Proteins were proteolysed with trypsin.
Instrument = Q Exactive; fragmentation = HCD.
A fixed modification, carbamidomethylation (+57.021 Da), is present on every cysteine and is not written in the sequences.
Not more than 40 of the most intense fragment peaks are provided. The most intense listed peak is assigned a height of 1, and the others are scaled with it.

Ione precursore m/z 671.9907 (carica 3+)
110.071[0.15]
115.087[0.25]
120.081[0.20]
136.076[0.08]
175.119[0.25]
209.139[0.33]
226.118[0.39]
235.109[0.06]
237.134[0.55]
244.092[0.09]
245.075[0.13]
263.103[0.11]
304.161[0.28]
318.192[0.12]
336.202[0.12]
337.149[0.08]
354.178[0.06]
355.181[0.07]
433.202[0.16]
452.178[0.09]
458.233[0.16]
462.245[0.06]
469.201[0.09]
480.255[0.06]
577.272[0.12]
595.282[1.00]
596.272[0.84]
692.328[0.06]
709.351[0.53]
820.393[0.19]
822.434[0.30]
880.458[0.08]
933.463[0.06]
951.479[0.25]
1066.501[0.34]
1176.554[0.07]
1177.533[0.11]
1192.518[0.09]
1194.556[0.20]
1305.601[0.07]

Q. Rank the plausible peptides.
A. HVVGSDPQQDELIYEER
Chance of being right: 99%

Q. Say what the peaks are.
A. {"595.282": "b6", "596.272": "y4", "237.134": "b2", "709.351": "y5", "226.118": "PQ internal", "1066.501": "y8", "209.139": "a2", "822.434": "y6", "304.161": "y2", "951.479": "y7", "175.119": "y1", "1194.556": "y9", "820.393": "b8", "433.202": "y3", "110.071": "imm. H", "245.075": "DE internal", "577.272": "b6-18", "318.192": "b3-18", "336.202": "b3", "1177.533": "y9-17", "469.201": "DPQQ internal", "244.092": "QD internal", "1192.518": "b11", "136.076": "imm. Y", "1305.601": "b12", "355.181": "y5(2+)", "1176.554": "y9-18", "692.328": "b7", "462.245": "b5-18", "480.255": "b5", "354.178": "PQQ internal", "933.463": "y7-18"}

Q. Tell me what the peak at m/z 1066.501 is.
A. m/z 1066.501, ion y8, the last 8 residues (DELIYEER), charge 1+.

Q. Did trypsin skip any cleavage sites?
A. It has none.

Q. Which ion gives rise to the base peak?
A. m/z 595.282 is due to b6, that is, the first 6 residues (HVVGSD), charge 1+.